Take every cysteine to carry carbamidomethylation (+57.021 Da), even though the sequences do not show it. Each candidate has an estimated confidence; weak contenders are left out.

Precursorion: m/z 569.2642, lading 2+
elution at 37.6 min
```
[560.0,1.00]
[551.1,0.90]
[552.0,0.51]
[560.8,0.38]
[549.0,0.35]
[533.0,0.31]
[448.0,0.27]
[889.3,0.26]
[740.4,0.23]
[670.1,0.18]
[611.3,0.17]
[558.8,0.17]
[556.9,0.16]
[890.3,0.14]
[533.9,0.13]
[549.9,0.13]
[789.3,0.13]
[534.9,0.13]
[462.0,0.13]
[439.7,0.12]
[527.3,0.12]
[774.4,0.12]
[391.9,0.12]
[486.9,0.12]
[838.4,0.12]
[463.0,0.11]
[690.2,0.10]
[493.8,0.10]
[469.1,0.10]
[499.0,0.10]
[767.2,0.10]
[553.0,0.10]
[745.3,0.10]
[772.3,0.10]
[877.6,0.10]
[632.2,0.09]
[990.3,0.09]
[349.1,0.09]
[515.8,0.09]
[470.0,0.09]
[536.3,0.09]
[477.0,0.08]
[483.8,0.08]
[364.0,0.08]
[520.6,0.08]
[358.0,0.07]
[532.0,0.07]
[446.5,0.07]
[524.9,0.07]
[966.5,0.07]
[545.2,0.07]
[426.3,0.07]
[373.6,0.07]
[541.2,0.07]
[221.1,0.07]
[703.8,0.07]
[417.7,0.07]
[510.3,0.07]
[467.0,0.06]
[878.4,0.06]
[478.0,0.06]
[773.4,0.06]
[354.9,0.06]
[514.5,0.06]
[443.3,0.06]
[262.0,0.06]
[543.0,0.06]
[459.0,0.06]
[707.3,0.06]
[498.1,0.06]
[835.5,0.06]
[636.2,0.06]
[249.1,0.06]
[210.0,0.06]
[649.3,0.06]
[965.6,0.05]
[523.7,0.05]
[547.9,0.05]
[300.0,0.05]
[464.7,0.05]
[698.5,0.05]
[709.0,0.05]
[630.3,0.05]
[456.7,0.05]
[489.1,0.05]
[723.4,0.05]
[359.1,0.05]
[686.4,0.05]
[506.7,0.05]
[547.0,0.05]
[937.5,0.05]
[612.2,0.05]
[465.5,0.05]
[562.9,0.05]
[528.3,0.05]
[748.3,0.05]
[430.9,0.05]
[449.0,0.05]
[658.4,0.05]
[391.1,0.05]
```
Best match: FTDYYVSSR
ID confidence: 99%
Calculated mass: 1136.5138 Da
Matched intensity: 21%
Backbone bonds with an ion: 6 of 8
Observed mass: 1136.514 Da
Stretches of unproven order: S7-R9
Labelled peaks:
a2: 221.1
b2: 249.1
y3: 349.1
b4: 527.3
b4 iso1: 528.3
parent-H2O++: 560.0
y5: 611.3
y5 iso1: 612.2
b5: 690.2
y6: 774.4
b6: 789.3
y7: 889.3
y7 iso1: 890.3
y8: 990.3

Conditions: The digesting enzyme was trypsin. How were the ions fragmented? By CID. Fragments were measured at unit resolution, so match them within 0.5 m/z.